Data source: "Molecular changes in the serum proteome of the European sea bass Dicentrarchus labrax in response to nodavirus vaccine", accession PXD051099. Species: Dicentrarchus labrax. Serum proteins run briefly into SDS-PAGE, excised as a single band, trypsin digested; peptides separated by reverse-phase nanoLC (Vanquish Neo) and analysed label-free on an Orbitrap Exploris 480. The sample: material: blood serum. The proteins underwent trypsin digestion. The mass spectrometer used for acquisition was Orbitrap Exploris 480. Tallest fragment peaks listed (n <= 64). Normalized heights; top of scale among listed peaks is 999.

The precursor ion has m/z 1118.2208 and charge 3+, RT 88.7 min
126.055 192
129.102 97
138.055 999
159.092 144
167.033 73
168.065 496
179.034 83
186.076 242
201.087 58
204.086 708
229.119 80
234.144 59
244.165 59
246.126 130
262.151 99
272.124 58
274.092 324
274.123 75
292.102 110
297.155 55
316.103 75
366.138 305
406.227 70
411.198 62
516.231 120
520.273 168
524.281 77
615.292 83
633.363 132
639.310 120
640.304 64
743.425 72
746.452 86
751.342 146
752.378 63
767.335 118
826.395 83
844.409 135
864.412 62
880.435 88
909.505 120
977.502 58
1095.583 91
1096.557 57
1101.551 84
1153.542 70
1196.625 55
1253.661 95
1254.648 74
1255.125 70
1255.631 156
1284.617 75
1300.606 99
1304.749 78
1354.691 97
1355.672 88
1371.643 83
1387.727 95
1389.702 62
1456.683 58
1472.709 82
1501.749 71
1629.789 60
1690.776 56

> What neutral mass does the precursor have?
3351.641 Da, from (m/z − 1.00728) × 3.

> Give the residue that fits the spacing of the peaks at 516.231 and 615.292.
A residue mass of 99.068, that of valine (V), matches the observed gap of 99.061.

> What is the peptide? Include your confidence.
#1 VEATDVTQPAQNIDIQQM[Oxidation]TGTWYLLNTASK [99%]

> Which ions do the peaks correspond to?
129.102 → y1-H2O
159.092 → Imm-W
229.119 → b2
234.144 → y2
297.155 → internal QPA
406.227 → y4
411.198 → internal PAQN
516.231 → b5
520.273 → y5
524.281 → internal PAQNI
615.292 → b6
633.363 → y6
639.310 → internal PAQNID
746.452 → y7
826.395 → b8-H2O
844.409 → b8
909.505 → y8
1095.583 → y9
1196.625 → y10
1253.661 → y11
1255.125 → y22^2
1255.631 → y22^2 iso1
1354.691 → y12
1501.749 → y13
1629.789 → y14

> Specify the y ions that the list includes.
y2, y4, y5, y6, y7, y8, y9, y10, y11, y12, y13, y14 and y22.

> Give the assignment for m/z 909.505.
m/z 909.505 is y8: the last 8 residues (YLLNTASK), charge 1+.